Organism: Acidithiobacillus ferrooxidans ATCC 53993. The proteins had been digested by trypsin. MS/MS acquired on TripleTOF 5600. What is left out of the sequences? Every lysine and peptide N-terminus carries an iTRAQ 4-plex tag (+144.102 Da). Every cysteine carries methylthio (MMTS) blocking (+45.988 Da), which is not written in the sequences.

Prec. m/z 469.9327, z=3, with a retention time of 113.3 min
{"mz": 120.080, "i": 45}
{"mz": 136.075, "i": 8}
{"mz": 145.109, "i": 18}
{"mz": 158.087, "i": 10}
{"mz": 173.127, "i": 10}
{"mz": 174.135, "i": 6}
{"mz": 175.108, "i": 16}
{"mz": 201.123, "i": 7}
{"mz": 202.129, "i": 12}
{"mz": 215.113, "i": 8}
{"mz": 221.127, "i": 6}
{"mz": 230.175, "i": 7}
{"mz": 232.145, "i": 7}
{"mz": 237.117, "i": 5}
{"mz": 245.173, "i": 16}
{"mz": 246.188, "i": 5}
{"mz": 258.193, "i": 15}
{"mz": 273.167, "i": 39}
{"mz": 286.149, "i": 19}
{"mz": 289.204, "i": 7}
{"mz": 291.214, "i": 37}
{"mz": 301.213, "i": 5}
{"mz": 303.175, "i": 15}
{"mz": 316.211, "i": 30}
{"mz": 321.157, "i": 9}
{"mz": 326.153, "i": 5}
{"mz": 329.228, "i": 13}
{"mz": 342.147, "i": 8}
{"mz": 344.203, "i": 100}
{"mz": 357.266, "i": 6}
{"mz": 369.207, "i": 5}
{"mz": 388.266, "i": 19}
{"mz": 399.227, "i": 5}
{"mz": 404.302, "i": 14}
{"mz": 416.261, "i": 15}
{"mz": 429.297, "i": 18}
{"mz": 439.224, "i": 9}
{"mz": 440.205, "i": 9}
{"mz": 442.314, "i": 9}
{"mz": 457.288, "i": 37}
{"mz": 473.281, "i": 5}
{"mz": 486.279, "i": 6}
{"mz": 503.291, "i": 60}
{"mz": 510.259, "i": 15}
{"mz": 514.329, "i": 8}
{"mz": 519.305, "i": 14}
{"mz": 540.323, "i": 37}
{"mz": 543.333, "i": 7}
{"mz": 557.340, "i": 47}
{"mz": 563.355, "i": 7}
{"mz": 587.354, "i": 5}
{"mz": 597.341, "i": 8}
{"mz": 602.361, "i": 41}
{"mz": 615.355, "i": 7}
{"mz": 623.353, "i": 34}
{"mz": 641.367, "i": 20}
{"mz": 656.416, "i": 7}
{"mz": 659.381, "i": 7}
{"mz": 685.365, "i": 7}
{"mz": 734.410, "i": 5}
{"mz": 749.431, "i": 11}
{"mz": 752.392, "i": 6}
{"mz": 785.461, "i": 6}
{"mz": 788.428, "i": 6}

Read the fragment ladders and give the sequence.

With m/z 469.9327 and charge 3+, the precursor has a neutral mass of 1406.776 Da.

From the C-terminus, the y series, with water plus one proton (19.018) as its origin:
y2 232.145: +213.127 = possibly G + R, or N + V (order not shown)
y3 303.175: +71.030 = A
y4 416.261: +113.086 = L/I
y5 503.291: +87.030 = S
y6 602.361: +99.070 = V
y7 749.431: +147.070 = F
Delta (MH+ - last y): 658.35 = a gap, not read here

With a proton (1.007) as the starting point, the b ladder from the N-terminus reads:
b1 202.129: +201.122 = G with the terminal +144.10
b2 273.167: +71.038 = A
b3 344.203: +71.036 = A
b4 457.288: +113.085 = L/I
b6 659.381: +202.093 = possibly A + M, or T + T (order not shown)

Putting the steps together: GAAL{202.093}FVSLA{213.127}. This is not a full sequence. Each L may be isoleucine.

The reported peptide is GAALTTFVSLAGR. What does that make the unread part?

- TT: calculated 202.095, observed 202.093
- GR: calculated 213.123, observed 213.127
Its calculated mass is 1406.800 Da, and the precursor gives 1406.776.

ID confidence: high
Labelled peaks:
232.145  y2
303.175  y3
416.261  y4
503.291  y5
602.361  y6
749.431  y7
202.129  b1
273.167  b2
344.203  b3
457.288  b4
659.381  b6
215.113  y2-NH3
286.149  y3-NH3
540.323  b5-H2O
641.367  b6-H2O
788.428  b7-H2O
174.135  a1
245.173  a2
316.211  a3
173.127  SL-CO internal
201.123  SL internal
120.080  imm F
145.109  intact tag